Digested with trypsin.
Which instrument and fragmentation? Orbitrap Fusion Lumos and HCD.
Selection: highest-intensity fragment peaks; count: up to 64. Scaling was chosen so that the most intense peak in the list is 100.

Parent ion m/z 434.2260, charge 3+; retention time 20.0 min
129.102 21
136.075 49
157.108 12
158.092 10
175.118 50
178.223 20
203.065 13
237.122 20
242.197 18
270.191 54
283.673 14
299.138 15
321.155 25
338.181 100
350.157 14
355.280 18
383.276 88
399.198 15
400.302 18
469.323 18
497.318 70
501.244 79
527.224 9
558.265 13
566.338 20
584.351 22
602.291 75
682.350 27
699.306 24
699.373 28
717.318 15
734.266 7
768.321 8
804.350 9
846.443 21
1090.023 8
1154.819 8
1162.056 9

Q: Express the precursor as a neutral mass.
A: Multiplying (m/z − 1.00728) by 3 gives a neutral mass of 1299.656 Da.

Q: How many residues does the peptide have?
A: Length: 10 residues.

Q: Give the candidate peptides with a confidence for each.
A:
- RILNSDTYYR, 0.99

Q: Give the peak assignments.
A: 175.118 -> y1, 338.181 -> y2, 501.244 -> y3, 602.291 -> y4, 717.318 -> y5, 804.350 -> y6, 270.191 -> b2, 383.276 -> b3, 497.318 -> b4, 584.351 -> b5, 699.373 -> b6, 157.108 -> y1-18, 158.092 -> y1-17, 321.155 -> y2-17, 699.306 -> y5-18, 350.157 -> y5-18^2, 566.338 -> b5-18, 283.673 -> b5-18^2, 682.350 -> b6-17, 242.197 -> a2, 355.280 -> a3, 469.323 -> a4, 203.065 -> int(SD), 136.075 -> imm. Y

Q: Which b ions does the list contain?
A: b2, b3, b4, b5 and b6.

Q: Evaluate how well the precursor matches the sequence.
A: The calculated value is m/z 434.2263, and the resulting error is -0.8 ppm.